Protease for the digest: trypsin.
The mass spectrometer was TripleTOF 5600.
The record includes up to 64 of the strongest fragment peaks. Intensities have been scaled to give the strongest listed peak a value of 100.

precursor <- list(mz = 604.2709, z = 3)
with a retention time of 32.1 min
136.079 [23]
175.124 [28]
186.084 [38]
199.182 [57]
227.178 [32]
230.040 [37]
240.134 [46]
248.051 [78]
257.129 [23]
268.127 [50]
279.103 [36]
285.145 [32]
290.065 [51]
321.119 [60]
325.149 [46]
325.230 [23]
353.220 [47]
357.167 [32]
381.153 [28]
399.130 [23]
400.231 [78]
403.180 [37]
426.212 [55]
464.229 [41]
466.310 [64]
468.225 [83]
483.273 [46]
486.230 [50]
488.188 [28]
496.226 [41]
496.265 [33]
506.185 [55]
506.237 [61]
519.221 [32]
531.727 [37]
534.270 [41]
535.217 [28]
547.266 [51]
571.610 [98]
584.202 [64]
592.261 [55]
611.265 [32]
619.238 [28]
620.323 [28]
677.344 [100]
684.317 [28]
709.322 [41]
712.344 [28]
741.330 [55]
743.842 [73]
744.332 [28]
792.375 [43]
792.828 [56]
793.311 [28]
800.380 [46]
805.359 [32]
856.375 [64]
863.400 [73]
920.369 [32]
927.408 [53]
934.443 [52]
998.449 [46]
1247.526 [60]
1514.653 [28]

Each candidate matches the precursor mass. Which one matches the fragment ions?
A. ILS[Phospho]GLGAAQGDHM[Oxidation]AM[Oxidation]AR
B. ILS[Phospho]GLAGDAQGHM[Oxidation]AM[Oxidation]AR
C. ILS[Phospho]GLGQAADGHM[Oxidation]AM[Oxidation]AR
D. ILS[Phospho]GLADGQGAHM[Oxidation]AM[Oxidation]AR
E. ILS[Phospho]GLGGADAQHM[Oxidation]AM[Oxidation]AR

The answer is C, ILS[Phospho]GLGQAADGHM[Oxidation]AM[Oxidation]AR. Count the b and y ions that match: 7 for A, 8 for B, 10 for C, 6 for D and 7 for E.

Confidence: confident, 99%
Assigned peaks: 199.182 is a2 | 227.178 is b2 | 353.220 is b4-98 | 381.153 is internal ADGH | 400.231 is y4-64 | 403.180 is y7^2 | 464.229 is y4 | 466.310 is b5-98 | 531.727 is y10^2 | 547.266 is y5-64 | 571.610 is parent-98^3 | 592.261 is b12-17^2 | 611.265 is y5 | 709.322 is y14^2 | 743.842 is y15-98^2 | 792.828 is y15^2 | 800.380 is y16-98^2 | 805.359 is y7 | 856.375 is y8-64 | 920.369 is y8 | 927.408 is y9-64 | 998.449 is y10-64 | 1247.526 is y12